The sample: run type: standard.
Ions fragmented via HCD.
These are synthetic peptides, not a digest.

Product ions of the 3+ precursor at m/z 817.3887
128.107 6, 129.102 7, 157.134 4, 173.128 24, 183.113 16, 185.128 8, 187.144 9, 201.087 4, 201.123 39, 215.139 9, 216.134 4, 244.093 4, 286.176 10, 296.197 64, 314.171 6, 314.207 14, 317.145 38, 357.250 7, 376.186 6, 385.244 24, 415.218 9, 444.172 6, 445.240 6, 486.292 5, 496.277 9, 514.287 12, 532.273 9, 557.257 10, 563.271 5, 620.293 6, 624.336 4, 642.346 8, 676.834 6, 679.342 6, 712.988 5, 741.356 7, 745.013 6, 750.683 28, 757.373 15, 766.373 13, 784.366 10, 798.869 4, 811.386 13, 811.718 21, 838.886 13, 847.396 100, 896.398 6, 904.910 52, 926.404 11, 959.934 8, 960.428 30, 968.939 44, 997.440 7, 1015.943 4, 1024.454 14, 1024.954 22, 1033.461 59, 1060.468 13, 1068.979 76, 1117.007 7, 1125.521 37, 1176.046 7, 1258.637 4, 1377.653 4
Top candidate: VTLAEQDPDELNKAC(+57.02)SFSKPSN, 99%
Error: +0.5 ppm
Peak assignments: 157.134 (int LA-CO), 173.128 (a2), 183.113 (b2-H2O), 185.128 (int LA), 187.144 (int TL-CO), 201.087 (int AE), 201.123 (b2), 215.139 (int TL), 216.134 (int SK), 244.093 (int QD), 286.176 (int TLA), 296.197 (b3-H2O), 314.171 (int LAE), 314.207 (b3), 317.145 (y3), 357.250 (a4), 385.244 (b4), 415.218 (int TLAE), 444.172 (int AEQD), 445.240 (y4), 486.292 (a5), 496.277 (b5-H2O), 514.287 (b5), 532.273 (y5), 563.271 (y10++), 620.293 (y11++), 624.336 (b6-H2O), 642.346 (b6), 676.834 (y12++), 679.342 (y6), 712.988 (y19+++), 741.356 (y13++), 750.683 (y20+++), 757.373 (b7), 766.373 (y7), 784.366 (y21+++), 798.869 (y14++), 811.386 (prec-H2O+++), 811.718 (prec-NH3+++), 838.886 (y15-NH3++), 847.396 (y15++), 896.398 (y16-NH3++), 904.910 (y16++), 926.404 (y8), 960.428 (y17-NH3++), 968.939 (y17++), 997.440 (y9), 1024.454 (y18-H2O++), 1024.954 (y18-NH3++), 1033.461 (y18++), 1060.468 (y19-NH3++), 1068.979 (y19++), 1117.007 (y20-NH3++), 1176.046 (y21++)